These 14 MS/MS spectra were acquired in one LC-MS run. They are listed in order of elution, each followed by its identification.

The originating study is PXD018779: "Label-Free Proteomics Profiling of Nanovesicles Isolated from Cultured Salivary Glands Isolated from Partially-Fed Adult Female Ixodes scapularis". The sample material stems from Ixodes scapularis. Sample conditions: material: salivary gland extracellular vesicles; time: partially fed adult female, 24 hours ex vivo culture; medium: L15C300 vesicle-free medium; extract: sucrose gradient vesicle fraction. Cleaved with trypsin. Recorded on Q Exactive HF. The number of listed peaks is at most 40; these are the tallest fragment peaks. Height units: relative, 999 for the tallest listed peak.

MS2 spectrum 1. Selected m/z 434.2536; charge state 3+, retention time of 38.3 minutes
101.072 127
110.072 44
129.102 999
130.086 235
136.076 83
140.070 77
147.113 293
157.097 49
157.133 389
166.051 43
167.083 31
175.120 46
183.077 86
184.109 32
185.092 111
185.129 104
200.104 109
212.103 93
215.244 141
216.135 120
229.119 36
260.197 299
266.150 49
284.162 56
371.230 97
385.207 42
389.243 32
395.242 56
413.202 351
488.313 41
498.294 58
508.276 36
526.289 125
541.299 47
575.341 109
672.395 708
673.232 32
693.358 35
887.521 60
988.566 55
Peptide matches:
- LAQTSKPSVELK | 99%
Calculated monoisotopic mass: 1299.7398 Da
Taxon: Ixodes scapularis
Observed mass: 1299.739 Da
Identified fragments:
101.072	immonium Q
129.102	y1-H2O
130.086	y1-NH3
147.113	y1
157.097	internal PS-CO
157.133	a2
167.083	internal PS-H2O
185.092	internal PS
185.129	b2
200.104	internal AQ
216.135	internal SK
229.119	internal VE
260.197	y2
266.150	internal PSV-H2O
284.162	internal PSV
371.230	y3-H2O
389.243	y3
413.202	internal PSVE
488.313	y4
526.289	internal PSVEL
575.341	y5
672.395	y6
887.521	y8
988.566	y9

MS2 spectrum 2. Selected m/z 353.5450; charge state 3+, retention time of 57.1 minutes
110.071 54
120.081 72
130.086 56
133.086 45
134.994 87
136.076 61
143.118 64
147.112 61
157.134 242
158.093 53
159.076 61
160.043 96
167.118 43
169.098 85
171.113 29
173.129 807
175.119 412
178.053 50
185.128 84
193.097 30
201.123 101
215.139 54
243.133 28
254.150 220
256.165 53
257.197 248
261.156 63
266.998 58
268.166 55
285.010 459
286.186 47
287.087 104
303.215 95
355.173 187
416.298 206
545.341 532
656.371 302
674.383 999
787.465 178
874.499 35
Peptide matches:
- IASLEERLK | 98%
Calculated monoisotopic mass: 1057.6132 Da
Taxon: Ixodes scapularis
Observed mass: 1057.613 Da
Identified fragments:
130.086	y1-NH3
147.112	y1
157.134	a2
159.076	internal AS
167.118	b2-H2O
173.129	internal SL-CO
185.128	b2
201.123	internal SL
215.139	internal LE-CO
243.133	internal LE
254.150	b3-H2O
416.298	y3
545.341	y4
656.371	y5-H2O
674.383	y5
787.465	y6
874.499	y7

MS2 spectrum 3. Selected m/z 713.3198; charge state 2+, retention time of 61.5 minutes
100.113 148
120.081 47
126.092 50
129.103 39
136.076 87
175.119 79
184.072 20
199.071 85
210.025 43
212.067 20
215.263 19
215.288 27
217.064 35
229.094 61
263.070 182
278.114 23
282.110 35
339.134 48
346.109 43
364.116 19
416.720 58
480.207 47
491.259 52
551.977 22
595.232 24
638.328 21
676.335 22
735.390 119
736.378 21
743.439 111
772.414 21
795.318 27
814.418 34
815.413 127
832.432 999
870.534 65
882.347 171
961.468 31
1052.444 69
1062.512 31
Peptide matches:
- M(+15.99)DTTEPPFSQTR | 99%
Calculated monoisotopic mass: 1424.6242 Da
Observed mass: 1424.625 Da
Identified fragments:
120.081	immonium F
175.119	y1
199.071	b2-CH4SO
263.070	b2
346.109	b3-H2O
364.116	b3
416.720	y7^2
491.259	y4
638.328	y5
735.390	y6
814.418	y7-H2O
815.413	y7-NH3
832.432	y7
961.468	y8
1062.512	y9

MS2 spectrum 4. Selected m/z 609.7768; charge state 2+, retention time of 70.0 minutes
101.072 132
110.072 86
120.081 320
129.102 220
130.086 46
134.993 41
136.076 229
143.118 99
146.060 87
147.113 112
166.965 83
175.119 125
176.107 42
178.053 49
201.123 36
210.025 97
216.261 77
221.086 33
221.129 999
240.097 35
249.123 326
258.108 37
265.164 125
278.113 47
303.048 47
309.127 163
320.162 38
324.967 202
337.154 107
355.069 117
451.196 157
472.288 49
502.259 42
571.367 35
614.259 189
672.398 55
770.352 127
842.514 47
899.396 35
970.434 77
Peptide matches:
- TFAEGVYNSCK | 90%
Observed mass: 1217.539 Da
Identified fragments:
120.081	immonium F
129.102	y1-H2O
130.086	y1-NH3
136.076	immonium Y
147.113	y1
221.129	a2
240.097	internal AEG-H2O
249.123	b2
258.108	internal AEG
278.113	internal YN
320.162	b3
337.154	y3
451.196	y4
614.259	y5
770.352	y7
899.396	y8
970.434	y9

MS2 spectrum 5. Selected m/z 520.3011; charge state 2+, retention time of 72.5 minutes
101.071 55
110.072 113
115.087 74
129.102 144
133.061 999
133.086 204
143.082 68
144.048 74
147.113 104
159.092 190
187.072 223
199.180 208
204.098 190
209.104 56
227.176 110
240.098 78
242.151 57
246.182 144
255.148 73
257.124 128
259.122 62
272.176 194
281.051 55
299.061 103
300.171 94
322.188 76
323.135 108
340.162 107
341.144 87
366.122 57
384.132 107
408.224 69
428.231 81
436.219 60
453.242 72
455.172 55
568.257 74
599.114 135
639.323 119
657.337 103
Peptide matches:
- LLLAHMDVK | 90%
Calculated monoisotopic mass: 1038.5896 Da
Taxon: Ixodes scapularis
Observed mass: 1038.588 Da
Identified fragments:
110.072	immonium H
129.102	y1-H2O
147.113	y1
199.180	a2
227.176	b2
246.182	y2

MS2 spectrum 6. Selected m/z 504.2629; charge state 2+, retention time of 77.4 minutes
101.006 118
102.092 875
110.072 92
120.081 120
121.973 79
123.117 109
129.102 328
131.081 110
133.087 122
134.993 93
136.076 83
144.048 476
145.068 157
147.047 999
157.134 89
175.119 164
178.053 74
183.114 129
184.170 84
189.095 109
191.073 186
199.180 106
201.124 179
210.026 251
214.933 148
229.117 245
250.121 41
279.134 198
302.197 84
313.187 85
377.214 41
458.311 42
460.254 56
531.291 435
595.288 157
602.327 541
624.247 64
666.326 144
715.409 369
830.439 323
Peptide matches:
- IDLAAM(+15.99)TTR | 90%
Calculated monoisotopic mass: 1006.5117 Da
Taxon: Ixodes scapularis
Observed mass: 1006.511 Da
Identified fragments:
175.119	y1
201.124	a2
229.117	b2
377.214	y3
460.254	y4-CH4SO
531.291	y5-CH4SO
595.288	y5
602.327	y6-CH4SO
666.326	y6
715.409	y7-CH4SO
830.439	y8-CH4SO

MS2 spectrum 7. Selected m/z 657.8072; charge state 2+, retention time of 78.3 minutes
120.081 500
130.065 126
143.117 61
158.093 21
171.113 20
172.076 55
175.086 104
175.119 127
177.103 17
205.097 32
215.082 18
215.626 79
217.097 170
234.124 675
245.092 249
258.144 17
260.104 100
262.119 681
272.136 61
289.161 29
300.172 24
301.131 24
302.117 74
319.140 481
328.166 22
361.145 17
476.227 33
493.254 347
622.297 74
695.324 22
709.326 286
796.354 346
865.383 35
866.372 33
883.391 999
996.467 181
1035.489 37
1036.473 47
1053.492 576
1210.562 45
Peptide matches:
- NFGLSSSEGFNR | 99%
Calculated monoisotopic mass: 1313.6000 Da
Observed mass: 1313.600 Da
Identified fragments:
120.081	immonium F
143.117	internal GL-CO
158.093	y1-NH3
171.113	internal GL
175.119	y1
177.103	internal FG-CO
205.097	internal FG
234.124	a2
245.092	b2-NH3
258.144	internal GLS
262.119	b2
272.136	y2-NH3
289.161	y2
301.131	b3-H2O
302.117	b3-NH3
319.140	b3
476.227	y4-NH3
493.254	y4
622.297	y5
709.326	y6
796.354	y7
865.383	y8-H2O
866.372	y8-NH3
883.391	y8
996.467	y9
1035.489	y10-H2O
1036.473	y10-NH3
1053.492	y10

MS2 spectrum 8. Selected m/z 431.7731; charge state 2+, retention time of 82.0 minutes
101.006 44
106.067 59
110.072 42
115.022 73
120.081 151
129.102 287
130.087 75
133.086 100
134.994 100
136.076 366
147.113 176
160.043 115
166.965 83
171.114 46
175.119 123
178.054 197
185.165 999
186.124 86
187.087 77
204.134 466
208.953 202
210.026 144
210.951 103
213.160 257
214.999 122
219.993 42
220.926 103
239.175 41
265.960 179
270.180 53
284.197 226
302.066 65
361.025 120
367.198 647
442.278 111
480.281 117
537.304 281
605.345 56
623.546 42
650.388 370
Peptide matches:
- IVLGLYGK | 99%
Calculated monoisotopic mass: 861.5324 Da
Taxon: Ixodes scapularis
Observed mass: 861.532 Da
Identified fragments:
129.102	y1-H2O
130.087	y1-NH3
136.076	immonium Y
147.113	y1
171.114	internal LG
185.165	a2
186.124	y2-H2O
204.134	y2
213.160	b2
270.180	internal VLG
284.197	internal LGL
367.198	y3
480.281	y4
537.304	y5
650.388	y6

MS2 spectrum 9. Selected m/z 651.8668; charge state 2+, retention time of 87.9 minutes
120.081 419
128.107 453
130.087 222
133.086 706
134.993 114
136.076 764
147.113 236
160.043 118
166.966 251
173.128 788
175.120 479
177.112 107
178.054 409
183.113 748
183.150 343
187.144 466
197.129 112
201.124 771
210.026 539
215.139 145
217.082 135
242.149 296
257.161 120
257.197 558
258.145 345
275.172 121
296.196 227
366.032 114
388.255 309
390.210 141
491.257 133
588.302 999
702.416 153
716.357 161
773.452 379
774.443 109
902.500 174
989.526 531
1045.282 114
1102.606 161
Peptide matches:
- VTLSEANSLLQK | 99%
Calculated monoisotopic mass: 1301.7191 Da
Observed mass: 1301.719 Da
Identified fragments:
130.087	y1-NH3
147.113	y1
173.128	a2
183.113	b2-H2O
201.124	b2
257.161	y2-H2O
258.145	y2-NH3
275.172	y2
296.196	b3-H2O
388.255	y3
702.416	y6
773.452	y7
902.500	y8
989.526	y9
1102.606	y10

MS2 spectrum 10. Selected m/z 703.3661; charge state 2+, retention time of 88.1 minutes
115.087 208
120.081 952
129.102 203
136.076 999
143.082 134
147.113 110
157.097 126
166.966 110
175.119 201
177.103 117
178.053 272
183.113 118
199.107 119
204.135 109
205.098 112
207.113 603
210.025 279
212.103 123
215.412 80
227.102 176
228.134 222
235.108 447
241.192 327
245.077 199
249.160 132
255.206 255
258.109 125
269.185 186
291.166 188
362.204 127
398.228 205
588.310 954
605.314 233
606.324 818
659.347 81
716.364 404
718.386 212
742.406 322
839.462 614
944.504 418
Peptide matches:
- AYINPEISLEEK | 90%
Calculated monoisotopic mass: 1404.7137 Da
Observed mass: 1404.718 Da
Identified fragments:
129.102	y1-H2O
136.076	immonium Y
147.113	y1
207.113	a2
235.108	b2
605.314	y5

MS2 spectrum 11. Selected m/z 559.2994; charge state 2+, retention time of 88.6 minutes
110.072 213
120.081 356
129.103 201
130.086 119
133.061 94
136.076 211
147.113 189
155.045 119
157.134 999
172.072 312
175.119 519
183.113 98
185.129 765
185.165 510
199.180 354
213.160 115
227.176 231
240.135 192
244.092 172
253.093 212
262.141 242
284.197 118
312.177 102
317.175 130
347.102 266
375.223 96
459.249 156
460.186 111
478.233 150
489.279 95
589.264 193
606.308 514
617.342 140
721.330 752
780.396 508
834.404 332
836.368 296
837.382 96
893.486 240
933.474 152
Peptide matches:
- ALVIDQCLDK | 90%
Taxon: Ixodes scapularis
Observed mass: 1116.584 Da
Identified fragments:
129.103	y1-H2O
130.086	y1-NH3
147.113	y1
157.134	a2
185.129	b2
262.141	y2
284.197	b3
347.102	internal DQC
375.223	y3
460.186	internal IDQC
478.233	y4
589.264	y5-NH3
834.404	y7
933.474	y8

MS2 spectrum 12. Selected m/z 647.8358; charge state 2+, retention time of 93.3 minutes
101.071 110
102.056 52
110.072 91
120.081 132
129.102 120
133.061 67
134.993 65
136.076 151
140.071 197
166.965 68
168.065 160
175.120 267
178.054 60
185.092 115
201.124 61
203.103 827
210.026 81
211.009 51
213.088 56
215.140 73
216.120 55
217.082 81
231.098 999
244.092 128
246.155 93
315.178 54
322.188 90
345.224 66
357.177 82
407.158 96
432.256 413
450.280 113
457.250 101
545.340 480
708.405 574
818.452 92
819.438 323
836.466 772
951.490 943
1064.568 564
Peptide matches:
- TEIDQYLSVAR | 99%
Calculated monoisotopic mass: 1293.6565 Da
Observed mass: 1293.657 Da
Identified fragments:
101.071	immonium Q
102.056	immonium E
136.076	immonium Y
175.120	y1
201.124	internal LS
203.103	a2
213.088	b2-H2O
231.098	b2
244.092	internal DQ
246.155	y2
345.224	y3
357.177	internal IDQ
407.158	internal DQY
432.256	y4
545.340	y5
708.405	y6
818.452	y7-H2O
819.438	y7-NH3
836.466	y7
951.490	y8
1064.568	y9

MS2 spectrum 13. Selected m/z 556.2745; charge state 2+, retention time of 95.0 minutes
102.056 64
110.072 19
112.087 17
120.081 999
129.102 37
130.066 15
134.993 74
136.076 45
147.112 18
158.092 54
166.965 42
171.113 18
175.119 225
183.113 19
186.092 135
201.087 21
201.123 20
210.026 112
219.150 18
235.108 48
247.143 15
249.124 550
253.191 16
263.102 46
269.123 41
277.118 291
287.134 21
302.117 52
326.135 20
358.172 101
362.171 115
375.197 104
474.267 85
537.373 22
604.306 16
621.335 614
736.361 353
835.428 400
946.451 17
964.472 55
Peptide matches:
- FEVDFVAER | 99%
Calculated monoisotopic mass: 1110.5346 Da
Taxon: Ixodes scapularis
Observed mass: 1110.534 Da
Identified fragments:
102.056	immonium E
112.087	immonium R-NH3
120.081	immonium F
158.092	y1-NH3
171.113	internal VA
175.119	y1
201.087	internal AE
219.150	internal FV-CO
235.108	internal DF-CO
247.143	internal FV
249.124	a2
263.102	internal DF
277.118	b2
287.134	y2-NH3
358.172	b3-H2O
362.171	internal VDF
375.197	y3
474.267	y4
604.306	y5-NH3
621.335	y5
736.361	y6
835.428	y7
964.472	y8

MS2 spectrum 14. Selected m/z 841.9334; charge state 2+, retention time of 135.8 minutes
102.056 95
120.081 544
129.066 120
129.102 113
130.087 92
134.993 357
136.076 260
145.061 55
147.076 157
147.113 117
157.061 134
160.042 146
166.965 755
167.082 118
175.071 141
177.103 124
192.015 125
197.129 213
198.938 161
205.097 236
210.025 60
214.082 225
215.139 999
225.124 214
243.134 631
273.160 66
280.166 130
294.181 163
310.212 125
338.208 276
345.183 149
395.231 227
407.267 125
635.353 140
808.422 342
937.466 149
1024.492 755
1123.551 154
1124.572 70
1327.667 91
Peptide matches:
- ELIGFVSEGSQELFK | 99%
Calculated monoisotopic mass: 1681.8563 Da
Taxon: Ixodes scapularis
Observed mass: 1681.852 Da
Identified fragments:
102.056	a1
120.081	immonium F
129.102	y1-H2O
130.087	y1-NH3
145.061	internal GS
147.113	y1
177.103	internal GF-CO
205.097	internal GF
215.139	a2
225.124	b2-H2O
243.134	b2
294.181	y2
338.208	b3-H2O
395.231	b4-H2O
407.267	y3
808.422	y7
937.466	y8
1024.492	y9
1123.551	y10
1327.667	y12